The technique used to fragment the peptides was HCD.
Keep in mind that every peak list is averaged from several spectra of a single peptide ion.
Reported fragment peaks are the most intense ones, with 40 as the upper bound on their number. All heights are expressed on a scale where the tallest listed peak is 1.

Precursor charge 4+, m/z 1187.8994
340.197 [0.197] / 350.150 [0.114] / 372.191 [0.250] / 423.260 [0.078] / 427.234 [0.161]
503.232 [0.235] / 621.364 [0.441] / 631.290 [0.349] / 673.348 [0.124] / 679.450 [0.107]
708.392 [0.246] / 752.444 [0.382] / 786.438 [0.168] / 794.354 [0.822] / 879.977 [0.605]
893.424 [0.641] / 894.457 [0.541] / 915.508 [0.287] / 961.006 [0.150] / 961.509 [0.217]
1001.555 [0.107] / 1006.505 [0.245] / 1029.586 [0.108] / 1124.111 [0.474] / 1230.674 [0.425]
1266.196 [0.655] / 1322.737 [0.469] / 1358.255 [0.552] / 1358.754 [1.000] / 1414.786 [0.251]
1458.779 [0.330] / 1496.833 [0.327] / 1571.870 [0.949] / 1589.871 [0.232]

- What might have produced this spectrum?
  Q[Gln->pyro-Glu]IFMQYVLPNKLLWYIAIANVFVYLLRYGILDWSPTYLK
Confidence in the match: very high

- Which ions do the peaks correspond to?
  1358.75 y23++ isotope, 1571.87 b13, 794.35 b6, 1266.20 y21++, 893.42 b7, 1358.26 y23++, 1124.11 y18++, 1322.74 y22++, 621.36 y5, 1230.67 y20++, 752.44 internal-PNKLLW, 631.29 b5, 1458.78 b12, 1414.79 y24++, 372.19 b3, 708.39 y6, 1006.51 b8, 503.23 b4, 961.51 b15++ isotope, 340.20 internal-PNK, 786.44 b13++, 961.01 b15++, 673.35 b11++, 350.15 internal-WY, 423.26 y3

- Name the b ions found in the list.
  b3, b4, b5, b6, b7, b8, b11, b12, b13 and b15.

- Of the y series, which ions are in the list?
  y3, y5, y6, y18, y20, y21, y22, y23 and y24.

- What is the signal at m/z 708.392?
  m/z 708.392 represents y6, namely the last 6 residues (SPTYLK), charge 1+.